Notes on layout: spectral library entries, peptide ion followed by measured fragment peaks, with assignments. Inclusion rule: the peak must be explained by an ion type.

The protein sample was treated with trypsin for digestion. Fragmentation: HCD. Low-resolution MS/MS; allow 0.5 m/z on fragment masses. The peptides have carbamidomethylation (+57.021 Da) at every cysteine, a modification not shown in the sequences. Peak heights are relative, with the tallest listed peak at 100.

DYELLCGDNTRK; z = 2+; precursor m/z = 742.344
  136.1 <11> <immonium Y>
  251.1 <100> <a2>
  279.1 <50> <b2>
  390.2 <11> <b3-H2O>
  408.2 <59> <b3>
  409.2 <10> <b3+i>
  518.3 <23> <y4>
  519.2 <7> <y4+i>
  521.2 <13> <b4>
  690.4 <39> <y6>
  691.4 <15> <y6+i>
  833.4 <11> <b7-H2O or y7-NH3>
  850.5 <85> <y7>
  963.6 <47> <y8>
  964.5 <22> <y8+i>
  1076.7 <27> <y9>
  1077.6 <17> <y9+i>
  1205.7 <9> <y10>
  1206.7 <7> <y10+i>
Chance of being right: 0.99

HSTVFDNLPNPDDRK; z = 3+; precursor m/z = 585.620
  225.1 <13> <b2>
  303.2 <15> <y2>
  315.6 <6> <y5²⁺>
  326.2 <5> <b3>
  397.2 <5> <a4>
  407.2 <11> <b4-H2O>
  418.3 <28> <y3>
  419.3 <6> <y3+i>
  425.3 <21> <b4>
  544.4 <6> <a5>
  572.3 <6> <b5>
  613.4 <8> <y5-NH3>
  630.4 <51> <y5>
  631.4 <16> <y5+i>
  687.3 <27> <b6>
  688.4 <10> <b6+i>
  744.4 <10> <y6>
  784.4 <7> <b7-NH3>
  801.5 <29> <b7>
  802.4 <16> <b7+i>
  824.5 <15> <y7-NH3>
  825.4 <9> <y7-NH3+i>
  841.6 <100> <y7>
  842.5 <48> <y7+i>
  914.6 <10> <b8>
Chance of being right: 0.99

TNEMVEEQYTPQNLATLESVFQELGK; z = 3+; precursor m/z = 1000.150
  187.1 <26> <y2-NH3>
  204.1 <53> <y2>
  216.1 <60> <b2>
  317.2 <44> <y3>
  345.2 <86> <b3>
  446.3 <53> <y4>
  476.2 <52> <b4>
  557.3 <26> <b5-H2O or y5-NH3>
  574.3 <54> <y5>
  721.5 <100> <y6>
  722.5 <40> <y6+i>
  816.4 <28> <b7-NH3>
  820.6 <38> <y7>
  833.4 <24> <b7>
  907.6 <44> <y8>
  908.5 <25> <y8+i>
  1036.7 <92> <y9>
  1037.6 <52> <y9+i>
  1149.8 <50> <y10>
  1250.8 <46> <y11>
  1321.9 <41> <y12>
  1322.9 <29> <y12+i>
  1548.9 <24> <y14>
Chance of being right: 0.99

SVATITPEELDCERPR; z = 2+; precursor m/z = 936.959
  159.2 <65> <a2>
  187.2 <86> <b2>
  258.1 <37> <b3>
  272.2 <38> <y2>
  341.2 <100> <b4-H2O>
  359.2 <79> <b4>
  428.2 <48> <y3>
  454.3 <60> <b5-H2O>
  650.8 <40> <y10²⁺>
  701.4 <38> <y11²⁺>
  717.5 <98> <y5>
  718.5 <41> <y5+i>
  844.1 <31> <y14²⁺>
  1283.7 <71> <y10-NH3>
  1284.7 <38> <y10-NH3+i>
  1300.8 <54> <y10>
  1301.8 <48> <y10+i>
  1384.7 <46> <y11-NH3>
  1385.8 <32> <y11-NH3+i>
  1401.8 <44> <y11>
Chance of being right: 0.99